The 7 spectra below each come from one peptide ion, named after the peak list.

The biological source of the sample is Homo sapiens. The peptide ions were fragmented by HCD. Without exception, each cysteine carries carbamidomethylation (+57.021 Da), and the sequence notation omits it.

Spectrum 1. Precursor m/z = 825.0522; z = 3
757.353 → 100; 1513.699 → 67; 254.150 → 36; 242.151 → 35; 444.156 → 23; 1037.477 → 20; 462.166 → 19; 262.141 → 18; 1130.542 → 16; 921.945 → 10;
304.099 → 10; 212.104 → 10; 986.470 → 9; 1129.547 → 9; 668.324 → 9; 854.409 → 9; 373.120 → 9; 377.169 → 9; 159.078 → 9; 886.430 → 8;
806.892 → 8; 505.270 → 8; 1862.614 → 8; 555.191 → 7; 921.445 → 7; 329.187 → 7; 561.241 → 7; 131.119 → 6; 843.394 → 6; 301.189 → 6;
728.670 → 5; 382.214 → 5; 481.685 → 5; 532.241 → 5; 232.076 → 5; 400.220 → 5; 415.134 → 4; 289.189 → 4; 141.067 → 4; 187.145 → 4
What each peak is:
y2 262.141
y3 377.169
y4 505.270
y5 668.324
y6 854.409
y8 1129.547
y12 1513.699
y12^2 757.353
y13^2 806.892
y16^2 921.445
a2 187.145
AS-H2O internal 141.067
AS internal 159.078
LQ internal 242.151
PSAEF internal 532.241
y16^2 13C 921.945
Proposed sequence: TLQCEASAVPSAEFQWYKDDK [high, 90%]

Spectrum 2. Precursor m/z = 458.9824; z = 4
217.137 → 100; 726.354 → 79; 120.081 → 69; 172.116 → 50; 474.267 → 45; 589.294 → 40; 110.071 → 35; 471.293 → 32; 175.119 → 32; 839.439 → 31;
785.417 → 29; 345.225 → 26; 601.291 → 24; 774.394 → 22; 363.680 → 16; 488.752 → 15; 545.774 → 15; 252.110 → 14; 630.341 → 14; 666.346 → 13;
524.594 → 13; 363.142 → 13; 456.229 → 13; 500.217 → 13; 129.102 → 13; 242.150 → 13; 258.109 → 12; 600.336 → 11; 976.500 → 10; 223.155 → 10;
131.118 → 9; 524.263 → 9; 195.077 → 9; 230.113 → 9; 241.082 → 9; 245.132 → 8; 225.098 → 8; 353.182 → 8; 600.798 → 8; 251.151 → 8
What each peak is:
y1 175.119
y3 345.225
y4 474.267
y5 589.294
y6 726.354
y6^2 363.680
y7 839.439
y8 976.500
y8^2 488.752
y9^2 545.774
y11^2 666.346
b2 245.132
y10-H2O^2 600.798
y10-NH3^2 601.291
a2 217.137
HI-CO internal 223.155
QE-CO internal 230.113
IQ internal 242.150
HI internal 251.151
NH internal 252.110
QE internal 258.109
immonium H 110.071
Proposed sequence: MIQELQNHIHDEGLR [very high, 99%]

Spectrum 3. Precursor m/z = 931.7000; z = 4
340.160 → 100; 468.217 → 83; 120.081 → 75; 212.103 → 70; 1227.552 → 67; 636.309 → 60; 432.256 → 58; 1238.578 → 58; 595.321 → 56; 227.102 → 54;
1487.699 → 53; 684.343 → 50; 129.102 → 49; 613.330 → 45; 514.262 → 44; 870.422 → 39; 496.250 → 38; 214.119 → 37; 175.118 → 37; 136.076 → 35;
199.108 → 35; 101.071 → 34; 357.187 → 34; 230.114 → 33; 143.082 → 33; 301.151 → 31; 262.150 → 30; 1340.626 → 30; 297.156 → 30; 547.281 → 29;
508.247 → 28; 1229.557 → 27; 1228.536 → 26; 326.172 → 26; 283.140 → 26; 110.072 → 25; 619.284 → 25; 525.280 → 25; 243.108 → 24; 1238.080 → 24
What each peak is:
y1 175.118
y2 262.150
y4 432.256
y5 547.281
y6 684.343
y7 870.422
y10 1227.552
y11 1340.626
y12 1487.699
y20^2 1238.080
b2 143.082
b3 214.119
b6 514.262
b7 613.330
y20-NH3^2 1229.557
b4-H2O 297.156
b6-H2O 496.250
b7-H2O 595.321
PE-CO internal 199.108
PN internal 212.103
PE internal 227.102
TQ internal 230.114
NQ internal 243.108
APN internal 283.140
ATQ internal 301.151
PEV internal 326.172
PNQ internal 340.160
PNQQ internal 468.217
PAPNQQ internal 636.309
immonium Q 101.071
immonium H 110.072
immonium F 120.081
y20^2 13C 1238.578
Proposed sequence: AAATQAVPAPNQQPEVFCNQIFINNEWHDAVSR at M+1 [high, 85%]

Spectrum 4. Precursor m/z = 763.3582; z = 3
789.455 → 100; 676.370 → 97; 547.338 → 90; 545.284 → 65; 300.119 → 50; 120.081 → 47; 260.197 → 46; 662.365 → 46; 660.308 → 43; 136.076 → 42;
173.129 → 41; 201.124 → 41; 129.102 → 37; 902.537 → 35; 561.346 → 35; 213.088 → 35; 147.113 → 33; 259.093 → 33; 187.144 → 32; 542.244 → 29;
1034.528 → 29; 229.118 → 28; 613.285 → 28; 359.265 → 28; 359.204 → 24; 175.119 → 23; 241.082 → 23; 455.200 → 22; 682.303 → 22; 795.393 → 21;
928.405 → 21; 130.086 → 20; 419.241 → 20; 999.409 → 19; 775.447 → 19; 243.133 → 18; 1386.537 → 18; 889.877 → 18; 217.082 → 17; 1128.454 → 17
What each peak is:
y1 147.113
y2 260.197
y3 359.265
y5 561.346
y6 676.370
y7 789.455
y8 902.537
b8 999.409
b9 1128.454
b11 1386.537
y1-H2O 129.102
y1-NH3 130.086
immonium Y 136.076
Proposed sequence: YYQSEEQAEEELLDMAVLK [very high, 99%]

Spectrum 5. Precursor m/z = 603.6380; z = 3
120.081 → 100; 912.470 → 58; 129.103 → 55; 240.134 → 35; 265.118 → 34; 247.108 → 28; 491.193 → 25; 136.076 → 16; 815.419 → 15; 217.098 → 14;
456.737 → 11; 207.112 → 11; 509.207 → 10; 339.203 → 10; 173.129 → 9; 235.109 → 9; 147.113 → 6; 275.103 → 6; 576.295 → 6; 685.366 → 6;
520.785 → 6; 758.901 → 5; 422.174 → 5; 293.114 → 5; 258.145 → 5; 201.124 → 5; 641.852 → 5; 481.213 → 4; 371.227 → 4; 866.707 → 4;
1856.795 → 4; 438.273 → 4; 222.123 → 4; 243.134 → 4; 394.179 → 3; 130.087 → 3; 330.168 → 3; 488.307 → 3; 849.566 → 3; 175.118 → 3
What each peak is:
y1 147.113
y4 488.307
y7 815.419
y8 912.470
y8^2 456.737
y9^2 520.785
y11^2 641.852
y12^2 685.366
y13^2 758.901
b2 293.114
y1-H2O 129.103
y1-NH3 130.087
y10-H2O^2 576.295
b2-H2O 275.103
b3-H2O 422.174
b4-H2O 509.207
a2 265.118
SL-CO internal 173.129
SL internal 201.124
FS-CO internal 207.112
FS-H2O internal 217.098
FS internal 235.109
EK-H2O internal 240.134
LE internal 243.134
EK internal 258.145
SLE internal 330.168
LEK internal 371.227
immonium F 120.081
immonium Y 136.076
Proposed sequence: EYFSLEKPPDDELVK [very high, 99%]

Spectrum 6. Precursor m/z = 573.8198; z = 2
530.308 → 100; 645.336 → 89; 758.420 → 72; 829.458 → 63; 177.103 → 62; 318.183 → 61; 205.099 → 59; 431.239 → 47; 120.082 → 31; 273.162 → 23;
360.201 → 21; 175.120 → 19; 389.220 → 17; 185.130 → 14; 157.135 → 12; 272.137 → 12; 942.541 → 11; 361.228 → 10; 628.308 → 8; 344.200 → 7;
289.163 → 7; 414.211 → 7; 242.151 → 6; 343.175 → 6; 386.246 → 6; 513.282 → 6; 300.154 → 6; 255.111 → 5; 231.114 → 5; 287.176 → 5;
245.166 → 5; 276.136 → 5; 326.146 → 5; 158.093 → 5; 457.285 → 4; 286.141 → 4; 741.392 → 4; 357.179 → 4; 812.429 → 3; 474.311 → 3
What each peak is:
y1 175.120
y2 289.163
y3 360.201
y4 431.239
y5 530.308
y6 645.336
y7 758.420
y8 829.458
y9 942.541
b2 205.099
b3 318.183
b4 389.220
y1-NH3 158.093
y2-NH3 272.137
y3-NH3 343.175
y4-NH3 414.211
y5-NH3 513.282
y6-NH3 628.308
y7-NH3 741.392
y8-NH3 812.429
a2 177.103
a4 361.228
LA-CO internal 157.135
LA internal 185.130
VAA internal 242.151
DVA internal 286.141
DVAA internal 357.179
immonium F 120.082
Proposed sequence: GFLALDVAANR [very high, 99%]

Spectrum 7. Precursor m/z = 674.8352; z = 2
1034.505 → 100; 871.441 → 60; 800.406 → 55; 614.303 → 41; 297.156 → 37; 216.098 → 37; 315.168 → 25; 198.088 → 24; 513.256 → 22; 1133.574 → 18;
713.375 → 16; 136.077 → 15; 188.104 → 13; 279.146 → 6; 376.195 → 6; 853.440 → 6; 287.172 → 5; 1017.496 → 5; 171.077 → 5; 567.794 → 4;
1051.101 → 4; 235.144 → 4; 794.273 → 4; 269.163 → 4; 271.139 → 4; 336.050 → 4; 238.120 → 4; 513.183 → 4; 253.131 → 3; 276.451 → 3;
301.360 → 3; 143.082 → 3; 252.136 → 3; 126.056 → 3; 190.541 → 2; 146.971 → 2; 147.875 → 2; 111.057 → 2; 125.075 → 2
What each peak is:
y3 376.195
y4 513.256
y5 614.303
y6 713.375
y7 800.406
y8 871.441
y9 1034.505
y10 1133.574
b2 216.098
b3 315.168
b2-H2O 198.088
b3-H2O 297.156
a2 188.104
a3 287.172
immonium Y 136.077
Proposed sequence: NTVYASVTHSNR [very high, 99%]